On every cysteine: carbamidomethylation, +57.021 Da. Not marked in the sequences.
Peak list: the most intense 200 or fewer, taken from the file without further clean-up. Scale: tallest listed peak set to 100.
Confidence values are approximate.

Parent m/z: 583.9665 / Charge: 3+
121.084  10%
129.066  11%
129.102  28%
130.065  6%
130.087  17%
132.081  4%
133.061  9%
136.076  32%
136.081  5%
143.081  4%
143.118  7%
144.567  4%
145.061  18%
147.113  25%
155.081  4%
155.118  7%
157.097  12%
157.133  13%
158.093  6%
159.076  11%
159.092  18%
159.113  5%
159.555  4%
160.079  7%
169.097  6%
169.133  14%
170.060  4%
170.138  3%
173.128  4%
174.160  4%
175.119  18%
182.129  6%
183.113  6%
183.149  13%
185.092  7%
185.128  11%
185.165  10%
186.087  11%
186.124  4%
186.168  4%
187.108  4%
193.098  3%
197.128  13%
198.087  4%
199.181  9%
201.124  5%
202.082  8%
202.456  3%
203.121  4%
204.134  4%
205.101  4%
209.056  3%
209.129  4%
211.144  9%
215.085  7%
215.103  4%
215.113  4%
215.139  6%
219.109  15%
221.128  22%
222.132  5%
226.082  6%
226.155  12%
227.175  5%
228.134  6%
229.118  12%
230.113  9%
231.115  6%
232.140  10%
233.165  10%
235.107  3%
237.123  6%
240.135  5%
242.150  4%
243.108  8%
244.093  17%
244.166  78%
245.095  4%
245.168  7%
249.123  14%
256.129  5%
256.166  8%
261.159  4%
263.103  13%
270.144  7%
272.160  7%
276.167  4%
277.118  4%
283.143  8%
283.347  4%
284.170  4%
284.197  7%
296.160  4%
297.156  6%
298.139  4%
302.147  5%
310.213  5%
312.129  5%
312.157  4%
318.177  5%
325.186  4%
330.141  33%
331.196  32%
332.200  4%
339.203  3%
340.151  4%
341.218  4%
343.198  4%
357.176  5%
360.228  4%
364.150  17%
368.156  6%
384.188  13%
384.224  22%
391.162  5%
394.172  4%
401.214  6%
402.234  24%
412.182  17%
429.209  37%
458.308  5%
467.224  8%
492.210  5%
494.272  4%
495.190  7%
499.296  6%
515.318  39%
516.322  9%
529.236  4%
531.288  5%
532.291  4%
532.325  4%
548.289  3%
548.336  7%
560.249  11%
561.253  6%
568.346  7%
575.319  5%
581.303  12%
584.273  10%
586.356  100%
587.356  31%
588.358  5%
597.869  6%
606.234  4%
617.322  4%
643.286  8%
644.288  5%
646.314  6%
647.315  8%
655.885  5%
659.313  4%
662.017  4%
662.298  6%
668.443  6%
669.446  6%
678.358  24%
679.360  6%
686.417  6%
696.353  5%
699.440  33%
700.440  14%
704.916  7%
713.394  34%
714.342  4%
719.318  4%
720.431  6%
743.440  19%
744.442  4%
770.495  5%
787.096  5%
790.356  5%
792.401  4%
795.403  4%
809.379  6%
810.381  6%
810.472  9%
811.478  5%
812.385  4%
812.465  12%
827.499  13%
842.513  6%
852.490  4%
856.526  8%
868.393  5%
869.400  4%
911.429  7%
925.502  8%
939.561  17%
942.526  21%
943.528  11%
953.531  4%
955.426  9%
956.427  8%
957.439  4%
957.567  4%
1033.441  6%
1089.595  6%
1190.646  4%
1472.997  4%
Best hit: SGGQVMTFDQLALASPK
Estimated probability: 0.99
Modifications: none; Theoretical neutral mass: 1748.8767 Da; Intensity explained: 52%; Backbone bonds with an ion: 15 of 16; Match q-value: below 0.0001; Observed mass: 1748.878 Da
Identified fragments: 147.113: y1 | 244.166: y2 | 331.196: y3 | 402.234: y4 | 515.318: y5 | 586.356: y6 | 699.440: y7 | 827.499: y8 | 942.526: y9 | 1089.595: y10 | 1190.646: y11 | 145.061: b2 | 202.082: b3 | 330.141: b4 | 429.209: b5 | 560.249: b6 | 129.102: y1-H2O | 130.087: y1-NH3 | 226.155: y2-H2O | 157.097: y3-H2O 2+ | 384.224: y4-H2O | 568.346: y6-H2O | 341.218: y7-H2O 2+ | 810.472: y8-NH3 | 925.502: y9-NH3 | 312.129: b4-H2O | 412.182: b5-NH3 | 643.286: b7-H2O | 790.356: b8-H2O | 1033.441: b10-H2O | 302.147: a4 | 401.214: a5 | 157.133: int(LA-CO) | 158.093: int(GQ-CO) | 159.076: int(AS) | 185.092: int(SP) | 185.128: int(LA) | 186.087: int(GQ) | 203.121: int(VM-CO) | 221.128: int(TF-CO) | 228.134: int(QV) | 231.115: int(VM) | 235.107: int(FD-CO) | 242.150: int(QL) | 243.108: int(GGQ) | 244.093: int(DQ) | 249.123: int(TF) | 256.129: int(ASP) | 256.166: int(ALA) | 263.103: int(FD) | 272.160: int(LAS) | 343.198: int(ALAS) | 357.176: int(DQL) | 364.150: int(TFD) | 391.162: int(FDQ) | 492.210: int(TFDQ) | 495.190: int(MTFD) | 222.132: int(TF-CO) 13C | 245.095: int(DQ) 13C | 245.168: y2 13C | 332.200: y3 13C | 516.322: y5 13C | 561.253: b6 13C | 587.356: y6 13C | 588.358: y6 13C2 | 644.288: b7-H2O 13C | 700.440: y7 13C | 811.478: y8-NH3 13C | 943.528: y9 13C

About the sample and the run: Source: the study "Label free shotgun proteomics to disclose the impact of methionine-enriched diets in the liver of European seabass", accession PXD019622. The sample was sourced from Dicentrarchus labrax. Experimental condition: material: liver; time: 85 days of feeding. Enzyme used for proteolysis: trypsin. The measurements were made on Q Exactive.